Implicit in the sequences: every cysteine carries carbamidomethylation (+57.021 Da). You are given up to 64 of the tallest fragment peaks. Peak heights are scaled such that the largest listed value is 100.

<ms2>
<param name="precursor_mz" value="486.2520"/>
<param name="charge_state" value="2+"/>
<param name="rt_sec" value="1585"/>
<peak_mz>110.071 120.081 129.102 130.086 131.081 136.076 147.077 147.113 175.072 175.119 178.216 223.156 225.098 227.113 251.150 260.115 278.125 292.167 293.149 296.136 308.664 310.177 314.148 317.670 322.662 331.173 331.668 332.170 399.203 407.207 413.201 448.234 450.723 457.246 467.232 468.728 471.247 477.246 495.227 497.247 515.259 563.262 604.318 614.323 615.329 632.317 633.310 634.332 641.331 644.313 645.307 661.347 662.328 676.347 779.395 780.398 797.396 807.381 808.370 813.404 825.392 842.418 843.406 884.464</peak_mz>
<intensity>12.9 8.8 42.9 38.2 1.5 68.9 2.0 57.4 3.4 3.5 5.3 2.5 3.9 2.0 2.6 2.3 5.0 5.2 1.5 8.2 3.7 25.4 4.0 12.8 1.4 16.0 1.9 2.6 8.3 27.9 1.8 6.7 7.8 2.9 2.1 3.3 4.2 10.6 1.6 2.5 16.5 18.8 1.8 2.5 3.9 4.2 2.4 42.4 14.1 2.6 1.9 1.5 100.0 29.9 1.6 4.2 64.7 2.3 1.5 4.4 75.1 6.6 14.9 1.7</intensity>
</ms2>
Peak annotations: y1 +K = 147.113, y2 +Y = 310.177, y3 +F = 457.246, y5 +PS = 641.331, y7 +SR = 884.464, b2 +SS = 175.072, b3 +R = 331.173, b5 +PS = 515.259, b6 +F = 662.328, b6 2+ = 331.668, b7 +Y = 825.392, b7 2+ = 413.201, y1-H2O = 129.102, y1-NH3 = 130.086, y2-H2O = 292.167, y2-NH3 = 293.149, b3-NH3 = 314.148, b5-H2O = 497.247, b6-H2O = 644.313, b6-NH3 = 645.307, b6-H2O 2+ = 322.662, b7-H2O = 807.381, b7-NH3 = 808.370, a2 = 147.077, a6 = 634.332, a7 = 797.396, p-H2O 2+ = 477.246, int PSFY = 495.227, F immonium = 120.081, Y immonium = 136.076
Proposed sequence: SSRPSFYK (almost certain, 99%)
Modifications: none
Cleavages seen: 6 of 7
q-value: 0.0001
Protein: Plasminogen (PLG, P12545)
Species: Macaca mulatta
Probably co-isolated: ASHLDCIR (2+), giving y1 = 175.119, b3 = 296.136, y3 = 448.234, y4 = 563.262, y5 = 676.347, y6 = 813.404

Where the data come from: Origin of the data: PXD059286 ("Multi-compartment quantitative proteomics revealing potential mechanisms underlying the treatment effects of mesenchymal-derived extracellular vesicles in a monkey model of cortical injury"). The sample derives from Macaca mulatta. Experimental condition: material: depleted plasma; health: cortical injury of primary motor cortex; time: 14 days after injury (before second infusion). Cleavage enzyme: trypsin. Fragment spectra were generated by HCD and measured on Orbitrap Fusion Lumos.